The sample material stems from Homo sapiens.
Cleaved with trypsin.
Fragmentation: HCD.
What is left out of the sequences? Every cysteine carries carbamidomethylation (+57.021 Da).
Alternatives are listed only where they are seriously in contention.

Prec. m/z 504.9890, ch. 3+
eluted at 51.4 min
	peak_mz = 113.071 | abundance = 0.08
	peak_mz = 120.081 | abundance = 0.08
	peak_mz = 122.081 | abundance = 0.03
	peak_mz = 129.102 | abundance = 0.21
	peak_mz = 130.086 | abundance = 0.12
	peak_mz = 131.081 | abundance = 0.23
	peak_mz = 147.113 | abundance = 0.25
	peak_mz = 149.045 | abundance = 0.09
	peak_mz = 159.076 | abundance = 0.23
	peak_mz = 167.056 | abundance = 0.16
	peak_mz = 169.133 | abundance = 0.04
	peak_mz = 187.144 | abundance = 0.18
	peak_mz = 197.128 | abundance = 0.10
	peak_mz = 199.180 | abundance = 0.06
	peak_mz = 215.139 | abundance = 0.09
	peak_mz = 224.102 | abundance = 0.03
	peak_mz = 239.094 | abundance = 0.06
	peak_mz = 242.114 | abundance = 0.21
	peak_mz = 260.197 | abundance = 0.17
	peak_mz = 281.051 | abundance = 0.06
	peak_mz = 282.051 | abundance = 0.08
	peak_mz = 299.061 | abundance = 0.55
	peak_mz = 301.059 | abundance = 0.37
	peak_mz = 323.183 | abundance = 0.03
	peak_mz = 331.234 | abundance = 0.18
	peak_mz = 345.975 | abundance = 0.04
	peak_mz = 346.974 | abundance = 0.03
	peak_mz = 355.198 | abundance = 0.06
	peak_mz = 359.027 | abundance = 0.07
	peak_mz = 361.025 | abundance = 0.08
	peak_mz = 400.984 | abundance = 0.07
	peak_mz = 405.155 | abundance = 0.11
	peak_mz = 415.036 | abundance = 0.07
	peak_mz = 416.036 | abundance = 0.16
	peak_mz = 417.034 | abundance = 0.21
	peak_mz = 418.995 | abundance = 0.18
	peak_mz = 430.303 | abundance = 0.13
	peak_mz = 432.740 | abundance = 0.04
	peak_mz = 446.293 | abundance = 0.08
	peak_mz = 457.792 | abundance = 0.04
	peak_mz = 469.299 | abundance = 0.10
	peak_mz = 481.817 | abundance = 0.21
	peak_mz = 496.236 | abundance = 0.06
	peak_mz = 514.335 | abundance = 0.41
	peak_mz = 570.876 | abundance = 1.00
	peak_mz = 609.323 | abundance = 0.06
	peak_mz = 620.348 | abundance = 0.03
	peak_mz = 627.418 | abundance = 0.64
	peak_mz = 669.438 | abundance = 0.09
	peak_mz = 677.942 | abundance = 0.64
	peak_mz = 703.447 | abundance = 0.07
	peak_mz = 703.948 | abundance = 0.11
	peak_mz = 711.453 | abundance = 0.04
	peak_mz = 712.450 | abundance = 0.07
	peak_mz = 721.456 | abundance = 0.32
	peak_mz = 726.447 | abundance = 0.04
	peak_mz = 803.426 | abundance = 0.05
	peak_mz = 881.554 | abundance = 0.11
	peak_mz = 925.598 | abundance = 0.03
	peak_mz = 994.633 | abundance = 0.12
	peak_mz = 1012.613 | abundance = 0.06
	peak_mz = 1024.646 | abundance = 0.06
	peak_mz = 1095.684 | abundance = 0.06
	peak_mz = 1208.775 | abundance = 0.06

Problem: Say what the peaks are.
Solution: y1-H2O at 129.102 | y1-NH3 at 130.086 | a2 at 131.081 | y1 at 147.113 | b2 at 159.076 | internal-TL-CO at 187.144 | internal-TL-H2O at 197.128 | internal-TL at 215.139 | b3-H2O at 242.114 | y2 at 260.197 | y3 at 331.234 | b4-H2O at 355.198 | y4 at 430.303 | y8^2 at 457.792 | y9^2 at 514.335 | y10^2 at 570.876 | y11^2 at 627.418 | y12^2 at 677.942 | y13-H2O^2 at 712.450 | y13^2 at 721.456

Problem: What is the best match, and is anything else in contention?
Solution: ASTLILRNTLVALK
Confidence: 0.99

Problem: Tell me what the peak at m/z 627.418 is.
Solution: At m/z 627.418: y11^2, corresponding to the last 11 residues (LILRNTLVALK), charge 2+.

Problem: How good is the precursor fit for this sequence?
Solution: Theoretical m/z = 504.9872, thus error = +3.5 ppm.